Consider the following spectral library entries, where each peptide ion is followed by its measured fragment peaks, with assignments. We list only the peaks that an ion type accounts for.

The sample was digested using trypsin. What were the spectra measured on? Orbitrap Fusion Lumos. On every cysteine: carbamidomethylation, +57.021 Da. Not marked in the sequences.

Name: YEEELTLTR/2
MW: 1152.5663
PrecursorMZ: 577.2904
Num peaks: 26
102.055 34 immonium E
136.076 675 immonium Y
175.119 66 y1
215.138 20 int. LT
231.097 21 int. EE-CO
241.082 40 int. EE-H2O
259.092 65 int. EE
259.138 29 y2-NH3
265.118 595 a2
276.166 69 y2
293.113 307 b2
370.123 22 int. EEE-H2O
372.221 17 y3-NH3
388.132 17 int. EEE
389.250 98 y3
422.155 59 b3
490.298 289 y4
551.198 18 b4
585.371 13 y5-H2O
603.381 306 y5
714.411 44 y6-H2O
732.423 313 y6
843.454 119 y7-H2O
861.466 999 y7
972.498 106 y8-H2O
990.508 309 y8
How sure: almost certain

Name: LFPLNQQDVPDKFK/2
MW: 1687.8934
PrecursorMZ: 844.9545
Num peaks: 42
120.081 313 immonium F
129.102 214 y1-H2O
130.086 38 y1-NH3
147.113 113 y1
183.149 380 int. PL-CO
211.144 208 int. PL
213.087 55 int. PD
233.165 370 a2
243.108 83 int. NQ
244.092 25 int. QD
244.129 32 int. DK
245.129 25 int. FP
261.159 171 b2
276.170 49 y2-H2O
294.181 286 y2
325.187 244 int. PLN
341.182 284 int. PDK
358.214 60 b3
371.166 30 int. NQQ
404.264 27 y3-H2O
422.276 193 y3
453.247 157 int. PLNQ
486.191 66 int. NQQD
488.249 184 int. PDKF
537.299 40 y4
581.301 105 int. PLNQQ
616.350 97 y5-H2O
634.356 999 y5
696.330 328 int. PLNQQD
733.426 259 y6
788.419 27 y13 2+
848.450 172 y7
958.500 30 y8-H2O
959.480 122 y8-NH3
976.506 116 y8
1087.550 117 y9-NH3
1104.572 135 y9
1201.584 95 y10-NH3
1218.612 388 y10
1331.695 153 y11
1411.727 220 y12-NH3
1428.747 744 y12
How sure: almost certain